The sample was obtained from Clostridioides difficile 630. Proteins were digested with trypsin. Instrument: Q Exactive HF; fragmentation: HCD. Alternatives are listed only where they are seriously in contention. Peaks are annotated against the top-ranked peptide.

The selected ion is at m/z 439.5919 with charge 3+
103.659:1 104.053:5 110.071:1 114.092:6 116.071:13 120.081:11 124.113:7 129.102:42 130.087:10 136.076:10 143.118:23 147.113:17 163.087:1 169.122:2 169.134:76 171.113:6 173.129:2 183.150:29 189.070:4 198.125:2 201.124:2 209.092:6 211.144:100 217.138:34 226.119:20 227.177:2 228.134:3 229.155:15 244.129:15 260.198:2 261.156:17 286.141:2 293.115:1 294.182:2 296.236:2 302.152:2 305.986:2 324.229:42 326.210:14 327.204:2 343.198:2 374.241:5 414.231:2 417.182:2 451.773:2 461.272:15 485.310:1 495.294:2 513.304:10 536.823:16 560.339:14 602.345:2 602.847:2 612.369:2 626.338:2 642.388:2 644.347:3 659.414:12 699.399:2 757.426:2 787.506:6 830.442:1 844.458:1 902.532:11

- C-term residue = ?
  Lysine, written K.

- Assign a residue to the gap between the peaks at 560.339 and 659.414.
  The two peaks differ by 99.075; this matches valine (V), residue mass 99.068.

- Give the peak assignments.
  147.113 [y1], 261.156 [y2], 374.241 [y3], 461.272 [y4], 560.339 [y5], 659.414 [y6], 787.506 [y7], 902.532 [y8], 451.773 [y8(2+)], 536.823 [y10(2+)], 602.345 [y11(2+)], 302.152 [b3], 757.426 [b7], 129.102 [y1-H2O], 130.087 [y1-NH3], 244.129 [y2-NH3], 642.388 [y6-NH3], 217.138 [a2], 286.141 [int(GID)], 343.198 [int(DKV)], 417.182 [int(MGID)], 104.053 [M immonium], 602.847 [y11(2+) isotope]

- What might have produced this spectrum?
  LMGIDKVVSLNK
Confidence: 99%
Also possible: none

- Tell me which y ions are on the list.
  y1, y2, y3, y4, y5, y6, y7, y8, y10 and y11.

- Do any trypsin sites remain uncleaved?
  1, namely after K6.

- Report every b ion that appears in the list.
  b3 and b7.

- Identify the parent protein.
  Uridine kinase (CD630_05570, Q189A1), residues 244 to 255.